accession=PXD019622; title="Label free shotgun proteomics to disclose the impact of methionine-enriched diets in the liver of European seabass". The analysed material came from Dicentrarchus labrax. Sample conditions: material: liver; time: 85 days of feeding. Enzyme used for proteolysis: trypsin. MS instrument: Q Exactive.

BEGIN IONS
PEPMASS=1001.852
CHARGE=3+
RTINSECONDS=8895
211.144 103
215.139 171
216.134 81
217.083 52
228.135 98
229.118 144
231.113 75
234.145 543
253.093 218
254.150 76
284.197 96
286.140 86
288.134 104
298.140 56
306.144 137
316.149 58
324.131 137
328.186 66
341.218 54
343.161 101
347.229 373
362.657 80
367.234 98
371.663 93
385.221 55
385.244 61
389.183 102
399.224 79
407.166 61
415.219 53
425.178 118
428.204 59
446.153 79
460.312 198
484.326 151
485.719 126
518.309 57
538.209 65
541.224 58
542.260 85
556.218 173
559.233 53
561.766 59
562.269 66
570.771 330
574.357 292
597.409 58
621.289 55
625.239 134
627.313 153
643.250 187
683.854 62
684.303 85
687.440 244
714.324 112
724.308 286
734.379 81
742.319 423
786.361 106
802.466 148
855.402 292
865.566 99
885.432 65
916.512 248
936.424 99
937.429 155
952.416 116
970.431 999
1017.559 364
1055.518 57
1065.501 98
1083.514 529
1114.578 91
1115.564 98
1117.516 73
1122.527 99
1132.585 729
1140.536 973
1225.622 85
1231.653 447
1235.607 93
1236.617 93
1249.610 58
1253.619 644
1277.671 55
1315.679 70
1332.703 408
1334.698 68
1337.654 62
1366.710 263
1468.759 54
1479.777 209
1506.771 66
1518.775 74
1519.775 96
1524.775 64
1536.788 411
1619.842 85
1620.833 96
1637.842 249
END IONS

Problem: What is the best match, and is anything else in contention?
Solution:
* HDATMSVLDIGLLTGFTVDTNDLNLLSK (high)

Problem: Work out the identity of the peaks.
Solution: {"int. LT": 215.14, "y2-H2O": 216.13, "int. DT": 217.08, "int. LN": 228.14, "int. LD": 229.12, "y2": 234.15, "b2": 253.09, "int. IGL": 284.20, "int. DIG": 286.14, "int. TGF-H2O": 288.13, "int. TVD-H2O": 298.14, "int. TGF": 306.14, "int. TVD": 316.15, "b3": 324.13, "int. VLD": 328.19, "int. LNL": 341.22, "int. NDL": 343.16, "y3": 347.23, "b7-H2O++": 362.66, "b7++": 371.66, "int. GLLT": 385.24, "int. LDIG": 399.22, "b4-H2O": 407.17, "int. SVLD": 415.22, "b4": 425.18, "b8++": 428.20, "int. DTND": 446.15, "y4": 460.31, "b9++": 485.72, "b5-H2O": 538.21, "b10++": 542.26, "b5": 556.22, "b11-H2O++": 561.77, "b11-H2O++ iso1": 562.27, "b11++": 570.77, "y5": 574.36, "b6-H2O": 625.24, "b12++": 627.31, "b6": 643.25, "b13++": 683.85, "y6": 687.44, "a7": 714.32, "b7-H2O": 724.31, "b14++": 734.38, "b7": 742.32, "y7": 802.47, "b8": 855.40, "y8": 916.51, "b9-H2O": 952.42, "b9": 970.43, "y9": 1017.56, "a10": 1055.52, "b10-H2O": 1065.50, "b10": 1083.51, "y10-H2O": 1114.58, "y10-NH3": 1115.56, "b11-H2O": 1122.53, "y10": 1132.59, "b11": 1140.54, "a12": 1225.62, "y11": 1231.65, "b12-H2O": 1235.61, "b12-H2O iso1": 1236.62, "b12": 1253.62, "y12-NH3": 1315.68, "y12": 1332.70, "b13": 1366.71, "y13": 1479.78, "b15-H2O": 1506.77, "y14-H2O": 1518.78, "y14-NH3": 1519.78, "b15": 1524.78, "y14": 1536.79, "y15-H2O": 1619.84, "y15-H2O iso1": 1620.83, "y15": 1637.84}

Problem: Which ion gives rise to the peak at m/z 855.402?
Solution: For m/z 855.402, the assignment is b8: the first 8 residues (HDATMSVL), charge 1+.